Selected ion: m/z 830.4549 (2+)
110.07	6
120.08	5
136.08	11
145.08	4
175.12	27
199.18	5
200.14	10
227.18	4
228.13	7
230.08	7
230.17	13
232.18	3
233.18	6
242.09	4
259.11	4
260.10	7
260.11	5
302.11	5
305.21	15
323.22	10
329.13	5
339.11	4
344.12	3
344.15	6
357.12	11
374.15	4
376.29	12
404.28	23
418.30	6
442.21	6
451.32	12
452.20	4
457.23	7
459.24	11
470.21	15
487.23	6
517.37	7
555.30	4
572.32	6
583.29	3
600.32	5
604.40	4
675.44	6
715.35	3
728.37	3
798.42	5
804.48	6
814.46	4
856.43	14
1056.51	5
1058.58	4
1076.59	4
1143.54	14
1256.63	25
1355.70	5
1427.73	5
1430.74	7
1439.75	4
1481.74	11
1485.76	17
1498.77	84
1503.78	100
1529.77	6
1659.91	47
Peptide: [TMTpro]-VLSAEQGSYFVR (secure)
Calculated mass: 1658.8953 Da | Backbone bonds with an ion: 8 of 11 | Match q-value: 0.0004 | Protein: Perilipin-4 (PLIN4, Q96Q06) | Taxon: Homo sapiens | Observed mass: 1658.895 Da | Residues the ladder does not order: G7-S8, Y9-V11
Peak labels:
imm(F)	120.08
imm(Y)	136.08
y1	175.12
cleaved tag	305.21
a1	376.29
b1	404.28
b2	517.37
b3	604.40
b4	675.44
y6	728.37
b5	804.48
y7	856.43
y9	1056.51
b8-H2O	1058.58
b8	1076.59
y10	1143.54
y11	1256.63
precursor	1659.91

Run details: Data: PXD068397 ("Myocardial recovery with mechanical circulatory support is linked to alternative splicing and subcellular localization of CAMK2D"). Derived from Homo sapiens. Cleaved with trypsin. Data acquired on Q Exactive HF-X. The peak lists were processed by MaxQuant, which moves fragments of known charge to their 1+ m/z.